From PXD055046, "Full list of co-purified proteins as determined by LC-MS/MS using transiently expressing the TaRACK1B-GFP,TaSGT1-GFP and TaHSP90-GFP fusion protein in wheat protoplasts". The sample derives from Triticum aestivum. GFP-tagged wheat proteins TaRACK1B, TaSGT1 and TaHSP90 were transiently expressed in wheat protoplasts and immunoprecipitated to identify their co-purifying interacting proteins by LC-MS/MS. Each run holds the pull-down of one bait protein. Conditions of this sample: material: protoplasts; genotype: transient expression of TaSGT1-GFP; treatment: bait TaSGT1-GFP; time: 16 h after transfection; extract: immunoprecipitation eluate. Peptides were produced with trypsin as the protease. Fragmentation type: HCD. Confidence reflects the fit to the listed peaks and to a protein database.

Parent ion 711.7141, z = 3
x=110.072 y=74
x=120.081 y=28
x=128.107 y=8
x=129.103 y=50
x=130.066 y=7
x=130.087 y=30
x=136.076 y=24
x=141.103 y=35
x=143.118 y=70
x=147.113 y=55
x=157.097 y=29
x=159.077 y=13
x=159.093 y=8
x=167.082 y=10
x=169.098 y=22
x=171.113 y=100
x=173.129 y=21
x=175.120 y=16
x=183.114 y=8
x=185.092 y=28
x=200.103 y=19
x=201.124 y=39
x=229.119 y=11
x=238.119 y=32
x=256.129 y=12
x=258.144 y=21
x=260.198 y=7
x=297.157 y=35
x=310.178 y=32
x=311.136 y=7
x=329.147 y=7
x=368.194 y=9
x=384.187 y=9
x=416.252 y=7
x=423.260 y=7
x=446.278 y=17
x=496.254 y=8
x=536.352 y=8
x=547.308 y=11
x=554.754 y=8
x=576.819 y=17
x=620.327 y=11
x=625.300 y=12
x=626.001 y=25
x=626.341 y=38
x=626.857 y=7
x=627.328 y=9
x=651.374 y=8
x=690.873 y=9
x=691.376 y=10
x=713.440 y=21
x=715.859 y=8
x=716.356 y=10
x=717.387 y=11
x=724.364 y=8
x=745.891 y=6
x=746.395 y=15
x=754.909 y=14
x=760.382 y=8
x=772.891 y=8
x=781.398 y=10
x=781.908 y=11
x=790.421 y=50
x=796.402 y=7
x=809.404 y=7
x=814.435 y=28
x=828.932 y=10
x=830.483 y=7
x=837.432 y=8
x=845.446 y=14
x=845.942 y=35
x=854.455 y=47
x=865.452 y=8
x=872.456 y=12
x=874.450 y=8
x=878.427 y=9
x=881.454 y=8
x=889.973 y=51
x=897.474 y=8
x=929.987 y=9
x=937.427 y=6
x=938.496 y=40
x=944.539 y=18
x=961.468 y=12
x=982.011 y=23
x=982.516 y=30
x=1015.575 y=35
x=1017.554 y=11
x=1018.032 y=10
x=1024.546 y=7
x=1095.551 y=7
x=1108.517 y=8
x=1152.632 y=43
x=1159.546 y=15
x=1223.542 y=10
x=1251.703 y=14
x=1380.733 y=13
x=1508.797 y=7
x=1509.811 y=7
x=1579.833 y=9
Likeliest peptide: VASPAQAQEVHANLRDWLK 99%
Elemental formula: C94H149N29O28
Bonds covered: 15 of 18
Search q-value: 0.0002
Measured neutral mass: 2132.120 Da
Order taken from the database: V1-A2, L14-D16
Fragment matches: 110.072 (imm(H)); 129.103 (y1-H2O+); 130.087 (y1-NH3+); 141.103 (int PA-CO); 143.118 (a2+); 147.113 (y1+); 157.097 (int SP-CO); 159.077 (int AS); 159.093 (imm(W)); 167.082 (int SP-H2O); 169.098 (int PA); 171.113 (b2+); 185.092 (int SP); 200.103 (int AQ); 229.119 (int EV); 238.119 (int ASP-H2O); 256.129 (int ASP); 258.144 (b3+); 260.198 (y2+); 297.157 (int PAQ); 311.136 (int AQE-H2O); 329.147 (int AQE); 368.194 (int PAQA); 384.187 (int SPAQ); 446.278 (y3+); 496.254 (int PAQAQ); 576.819 (y9++); 625.300 (int PAQAQE); 626.001 (y16+++); 626.341 (y10++); 690.873 (y11++); 691.376 (y11++ isotope); 745.891 (y12-H2O++); 746.395 (y12-NH3++); 754.909 (y12++); 781.908 (y13-NH3++); 790.421 (y13++); 830.483 (y6+); 845.446 (y14-H2O++); 845.942 (y14-NH3++); 854.455 (y14++); 881.454 (y15-NH3++); 889.973 (y15++); 929.987 (y16-NH3++); 938.496 (y16++); 944.539 (y7+); 982.011 (y17++); 982.516 (y17++ isotope); 1015.575 (y8+); 1152.632 (y9+); 1251.703 (y10+); 1380.733 (y11+); 1508.797 (y12+); 1509.811 (y12+ isotope); 1579.833 (y13+)
Likely co-fragmented peptide: VTDM[+15.9949]M[+15.9949]YDLIYK/2 at m/z 712.33, with 201.124 (b2+); 310.178 (y2+); 423.260 (y3+); 651.374 (y5+); 814.435 (y6+); 961.468 (y7+); 1223.542 (y9+)